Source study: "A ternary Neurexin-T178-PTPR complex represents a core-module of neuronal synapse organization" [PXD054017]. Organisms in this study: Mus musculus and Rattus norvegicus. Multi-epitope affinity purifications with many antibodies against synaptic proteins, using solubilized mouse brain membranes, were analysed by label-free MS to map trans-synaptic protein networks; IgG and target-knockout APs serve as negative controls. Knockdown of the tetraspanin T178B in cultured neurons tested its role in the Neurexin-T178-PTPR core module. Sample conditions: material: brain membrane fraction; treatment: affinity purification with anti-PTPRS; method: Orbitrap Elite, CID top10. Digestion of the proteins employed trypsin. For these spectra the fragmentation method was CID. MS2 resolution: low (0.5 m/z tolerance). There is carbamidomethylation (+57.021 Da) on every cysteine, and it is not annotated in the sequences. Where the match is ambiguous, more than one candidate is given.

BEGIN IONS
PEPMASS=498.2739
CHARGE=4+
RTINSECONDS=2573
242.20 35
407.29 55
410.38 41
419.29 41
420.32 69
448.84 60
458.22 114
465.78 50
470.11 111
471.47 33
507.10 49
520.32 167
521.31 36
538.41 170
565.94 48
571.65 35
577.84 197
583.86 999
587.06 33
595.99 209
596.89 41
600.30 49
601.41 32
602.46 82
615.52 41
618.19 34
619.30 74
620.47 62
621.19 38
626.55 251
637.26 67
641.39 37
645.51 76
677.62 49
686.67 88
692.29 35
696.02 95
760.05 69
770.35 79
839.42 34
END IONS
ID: IKTEKTVDVYGHVTLMR
How sure: 99%
Modifications: none
Formula: C88H148N24O26S
Monoisotopic mass: 1989.0717 Da
Precursor error: -2.6 ppm
Explained intensity: 69%
Cleavages seen: 10 of 16
Protein match: Receptor-type tyrosine-protein phosphatase S (Ptprs, B0V2N1)
Measured neutral mass: 1989.066 Da
Explained peaks: b2 242.20 | y3 419.29 | b8²⁺ or b12³⁺ 458.22 | y4 520.32 | y4 13C 521.31 | y9²⁺ 538.41 | y15-H2O³⁺ 577.84 | y15³⁺ 583.86 | y10²⁺ 595.99 | b5 600.30 | y5 619.30 | y16³⁺ 626.55 | y11²⁺ 645.51 | b12²⁺ 686.67 | y12²⁺ 696.02 | y13²⁺ 760.05